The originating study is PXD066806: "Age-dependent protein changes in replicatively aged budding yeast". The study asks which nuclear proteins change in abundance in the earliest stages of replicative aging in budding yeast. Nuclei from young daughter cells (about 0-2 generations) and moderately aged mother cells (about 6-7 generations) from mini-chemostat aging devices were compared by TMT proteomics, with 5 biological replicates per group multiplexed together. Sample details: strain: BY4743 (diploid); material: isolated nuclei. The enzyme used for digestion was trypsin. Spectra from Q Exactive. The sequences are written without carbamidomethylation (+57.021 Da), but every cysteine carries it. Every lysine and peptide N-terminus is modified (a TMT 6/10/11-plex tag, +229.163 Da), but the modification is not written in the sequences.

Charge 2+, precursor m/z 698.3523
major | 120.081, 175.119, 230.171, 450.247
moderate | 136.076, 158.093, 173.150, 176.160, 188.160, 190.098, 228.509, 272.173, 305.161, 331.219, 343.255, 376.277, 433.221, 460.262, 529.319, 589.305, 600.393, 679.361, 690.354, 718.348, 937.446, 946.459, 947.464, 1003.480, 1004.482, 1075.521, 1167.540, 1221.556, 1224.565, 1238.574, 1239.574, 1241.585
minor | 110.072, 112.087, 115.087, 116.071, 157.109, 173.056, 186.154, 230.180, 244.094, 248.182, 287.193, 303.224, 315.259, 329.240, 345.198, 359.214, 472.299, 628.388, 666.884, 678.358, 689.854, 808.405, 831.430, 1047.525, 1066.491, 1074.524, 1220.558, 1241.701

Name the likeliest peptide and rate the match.
TEEEIDGAFR, firm, 99%

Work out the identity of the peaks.
175.119 -> y1; 450.247 -> y4; 678.358 -> y6; 331.219 -> b1; 460.262 -> b2; 589.305 -> b3; 718.348 -> b4; 831.430 -> b5; 946.459 -> b6; 1003.480 -> b7; 1074.524 -> b8; 157.109 -> y1-H2O; 158.093 -> y1-NH3; 305.161 -> y2-NH3; 433.221 -> y4-NH3; 303.224 -> a1; 690.354 -> a4; 173.056 -> int(DG); 244.094 -> int(DGA); 112.087 -> imm. R-NH3; 120.081 -> imm. F; 230.171 -> tag ion

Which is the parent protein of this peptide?
Protein SEY1 (SEY1, Q99287), residues 581 to 590.